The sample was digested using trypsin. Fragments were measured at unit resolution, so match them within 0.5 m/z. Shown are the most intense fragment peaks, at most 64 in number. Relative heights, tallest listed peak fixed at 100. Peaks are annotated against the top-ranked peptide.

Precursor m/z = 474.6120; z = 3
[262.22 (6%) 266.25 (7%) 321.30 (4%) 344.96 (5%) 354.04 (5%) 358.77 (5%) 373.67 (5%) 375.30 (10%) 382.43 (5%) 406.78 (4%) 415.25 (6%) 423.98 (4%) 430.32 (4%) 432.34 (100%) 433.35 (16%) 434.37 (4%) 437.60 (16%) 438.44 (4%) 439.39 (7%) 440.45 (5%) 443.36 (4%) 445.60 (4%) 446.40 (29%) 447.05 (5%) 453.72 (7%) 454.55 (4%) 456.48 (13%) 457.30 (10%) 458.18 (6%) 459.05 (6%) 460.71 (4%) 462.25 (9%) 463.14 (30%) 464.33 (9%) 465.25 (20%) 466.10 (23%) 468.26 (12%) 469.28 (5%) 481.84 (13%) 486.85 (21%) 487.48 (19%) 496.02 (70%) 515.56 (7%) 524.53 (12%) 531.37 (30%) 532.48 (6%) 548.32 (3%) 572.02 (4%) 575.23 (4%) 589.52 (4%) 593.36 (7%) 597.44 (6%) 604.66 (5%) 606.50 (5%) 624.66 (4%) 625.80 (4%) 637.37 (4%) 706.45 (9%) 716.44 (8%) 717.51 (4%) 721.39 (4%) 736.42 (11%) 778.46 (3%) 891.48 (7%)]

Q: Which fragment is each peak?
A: y2 262.22; y3 375.30; y4 432.34; y5 531.37; y7 716.44; y7++ 358.77; b5 593.36; b6 706.45; b8 891.48; b8++ 446.40; b9++ 496.02; b10++ 524.53; b4-H2O 462.25; b9-H2O++ 486.85; y4 isotope 433.35; y5 isotope 532.48; y7 isotope 717.51

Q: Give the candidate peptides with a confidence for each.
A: QTHLLIGQVGISR
How sure: 99%

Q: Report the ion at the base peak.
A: Ion y4 is the peak at m/z 432.34: the last 4 residues (GISR), charge 1+.

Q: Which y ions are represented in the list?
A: y2, y3, y4, y5 and y7.

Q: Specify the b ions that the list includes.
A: b5, b6, b8, b9 and b10.

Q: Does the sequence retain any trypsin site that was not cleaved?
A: None were missed.